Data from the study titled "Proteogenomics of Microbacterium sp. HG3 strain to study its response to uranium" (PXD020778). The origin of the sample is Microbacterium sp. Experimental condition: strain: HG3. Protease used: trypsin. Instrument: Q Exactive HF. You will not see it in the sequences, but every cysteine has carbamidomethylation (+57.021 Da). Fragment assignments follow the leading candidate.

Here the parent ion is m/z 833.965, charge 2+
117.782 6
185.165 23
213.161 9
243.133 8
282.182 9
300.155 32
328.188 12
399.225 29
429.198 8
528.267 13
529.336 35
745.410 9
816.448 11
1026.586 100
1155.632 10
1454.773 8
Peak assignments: 1026.586 y10, 529.336 y5, 300.155 int(IDA), 399.225 b4, 185.165 a2, 328.188 b3, 816.448 y8, 1155.632 y11, 282.182 int(PLA), 213.161 b2, 745.410 y7, 1454.773 y14, 429.198 int(DALE), 243.133 int(LE)
Proposed peptides:
#1 VIDALEPLASEPALTK: 99%
Chemical formula: C75H127N17O25
Bonds covered: 8 of 15
Neutral mass: 1665.915 Da